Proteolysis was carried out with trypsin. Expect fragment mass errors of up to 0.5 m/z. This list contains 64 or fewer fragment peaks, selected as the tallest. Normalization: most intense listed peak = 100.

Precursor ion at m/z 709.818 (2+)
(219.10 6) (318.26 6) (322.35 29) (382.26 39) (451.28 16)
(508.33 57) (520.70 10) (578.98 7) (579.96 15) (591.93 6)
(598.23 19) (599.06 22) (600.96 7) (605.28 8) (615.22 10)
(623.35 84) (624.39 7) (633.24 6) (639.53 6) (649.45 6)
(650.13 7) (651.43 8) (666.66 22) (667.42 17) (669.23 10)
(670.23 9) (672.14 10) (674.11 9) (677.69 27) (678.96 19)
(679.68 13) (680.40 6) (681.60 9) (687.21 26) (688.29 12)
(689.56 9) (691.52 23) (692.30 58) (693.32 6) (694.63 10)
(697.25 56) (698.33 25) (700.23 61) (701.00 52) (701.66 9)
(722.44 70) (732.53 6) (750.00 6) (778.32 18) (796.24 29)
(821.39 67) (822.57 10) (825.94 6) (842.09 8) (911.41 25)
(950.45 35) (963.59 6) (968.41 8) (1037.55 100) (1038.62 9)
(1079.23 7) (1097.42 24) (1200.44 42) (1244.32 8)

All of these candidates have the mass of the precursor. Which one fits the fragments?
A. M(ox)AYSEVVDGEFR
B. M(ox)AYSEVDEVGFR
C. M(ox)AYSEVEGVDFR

M(ox)AYSEVVDGEFR (A).

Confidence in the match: 0.99
Matched peaks: b2 = 219.10; y2 = 322.35; b3 = 382.26; y3 = 451.28; y4 = 508.33; y10-H2O++ = 591.93; b5 = 598.23; y10++ = 600.96; y5-H2O = 605.28; y5 = 623.35; y5 isotope = 624.39; b6 = 697.25; b6 isotope = 698.33; prec-NH3++ = 701.66; y6 = 722.44; b7-H2O = 778.32; b7 = 796.24; y7 = 821.39; y7 isotope = 822.57; b8 = 911.41; y8 = 950.45; b9 = 968.41; y9 = 1037.55; y9 isotope = 1038.62; b10 = 1097.42; y10 = 1200.44; b11 = 1244.32